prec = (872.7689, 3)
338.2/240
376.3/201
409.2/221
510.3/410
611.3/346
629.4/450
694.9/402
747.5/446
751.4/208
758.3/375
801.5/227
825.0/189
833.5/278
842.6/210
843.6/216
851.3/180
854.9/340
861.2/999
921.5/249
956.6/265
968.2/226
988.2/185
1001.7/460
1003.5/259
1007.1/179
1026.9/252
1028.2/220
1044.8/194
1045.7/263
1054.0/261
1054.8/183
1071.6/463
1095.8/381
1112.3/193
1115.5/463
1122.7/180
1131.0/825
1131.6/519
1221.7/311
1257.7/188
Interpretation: (tmt)-SDIANILDWMLNQDFTTAYR
Certainty: 0.99
Modified residues: a TMT 6/10/11-plex tag on the N-terminus
Elemental formula: C114[13C]4H179N28[15N]O36S
Calculated monoisotopic mass: 2615.2893 Da
Mass error: -1.7 ppm
Share of listed intensity explained: 48%
Cleavages seen: 12 of 19
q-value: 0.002
Source protein: Replication factor C subunit 5 (RFC5, P40937)
Residues: 245-264
Fragment matches: 338.2 = y2+; 409.2 = y3+; 510.3 = y4+; 611.3 = y5+; 758.3 = y6+; 1115.5 = y9+; 843.6 = b6+; 956.6 = b7+; 1071.6 = b8+; 1257.7 = b9+; 694.9 = b10++; 751.4 = b11++; 1003.5 = b15++; 1054.0 = b16++; 1221.7 = b19++; 1095.8 = b17-H2O++; 1131.0 = b18-H2O++; 921.5 = b14-H2O++ or b14-NH3++

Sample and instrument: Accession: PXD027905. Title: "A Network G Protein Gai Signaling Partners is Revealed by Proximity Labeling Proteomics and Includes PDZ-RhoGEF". The sample derives from Homo sapiens. Proteolysis: trypsin. Spectra from Orbitrap Fusion, fragmentation method CID. Low-resolution MS/MS; allow 0.5 m/z on fragment masses.